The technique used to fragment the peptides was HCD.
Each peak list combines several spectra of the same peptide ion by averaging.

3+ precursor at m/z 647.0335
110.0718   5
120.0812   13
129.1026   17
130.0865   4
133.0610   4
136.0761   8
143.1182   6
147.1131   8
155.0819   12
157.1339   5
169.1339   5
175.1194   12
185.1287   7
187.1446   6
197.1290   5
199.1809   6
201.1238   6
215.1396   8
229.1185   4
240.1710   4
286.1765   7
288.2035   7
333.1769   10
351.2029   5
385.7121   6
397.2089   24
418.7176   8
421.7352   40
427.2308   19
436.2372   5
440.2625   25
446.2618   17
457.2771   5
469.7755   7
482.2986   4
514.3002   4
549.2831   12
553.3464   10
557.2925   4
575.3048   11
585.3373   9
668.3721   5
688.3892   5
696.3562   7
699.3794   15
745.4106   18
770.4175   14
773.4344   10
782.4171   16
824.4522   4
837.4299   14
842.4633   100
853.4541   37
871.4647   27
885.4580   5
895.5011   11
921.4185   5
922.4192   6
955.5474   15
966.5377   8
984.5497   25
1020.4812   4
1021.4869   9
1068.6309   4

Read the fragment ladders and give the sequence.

The uncharged mass of the precursor at m/z 647.0335 (3+) is 1938.079 Da.

y series (read from the C-terminus; start 19.018, water plus a proton):
y1 147.1131: +128.0953 = K
y ion 333.1769: +186.0638 = a gap that could be W, or A + D, or E + G
y ion 446.2618: +113.0849 = L/I
y ion 575.3048: +129.0430 = E
y ion 688.3892: +113.0844 = L/I
y ion 745.4106: +57.0214 = G
y ion 842.4633: +97.0527 = P
y ion 955.5474: +113.0841 = L/I
y ion 1068.6309: +113.0835 = L/I
Going from the last y ion to the whole peptide (MH+): 870.46 = an open gap

b ladder from the N-terminus, baseline proton = 1.007:
b ion 457.2771: +456.2698 = an open gap
b ion 514.3002: +57.0231 = G
b ion 585.3373: +71.0371 = A
b ion 699.3794: +114.0421 = N
b ion 770.4175: +71.0381 = A
b ion 871.4647: +101.0472 = T
b ion 984.5497: +113.0850 = L/I

The steps fix <gap 456.2698>GANATLLPGLEL<gap 186.0638>K, where a mass stands for residues that they leave open. Leu and Ile weigh the same, so both are written L.

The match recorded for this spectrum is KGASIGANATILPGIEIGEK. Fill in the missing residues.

456.2698: KGASI, 456.270 by calculation
186.0638: GE, 186.064 by calculation
Its calculated mass is 1938.079 Da, and the precursor gives 1938.079.

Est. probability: 99%
What each peak is:
842.4633  y8
421.7352  y8++
853.4541  b10-H2O
871.4647  b10
984.5497  b11
397.2089  PGIE internal
427.2308  b10-H2O++
745.4106  y7
129.1026  y1-H2O
446.2618  y4
699.3794  b8
955.5474  y9
770.4175  b9
120.0812  b3-H2O++
155.0819  PG internal
575.3048  y5
333.1769  y3
585.3373  b7
147.1131  y1
215.1396  TI internal
966.5377  b11-H2O
286.1765  ATI internal
201.1238  SI internal
385.7121  b9++
187.1446  TI-CO internal
457.2771  b5
688.3892  y6
197.1290  TI-H2O internal
436.2372  b10++
130.0865  y1-NH3
514.3002  b6
1068.6309  y10
557.2925  y5-H2O
824.4522  y8-H2O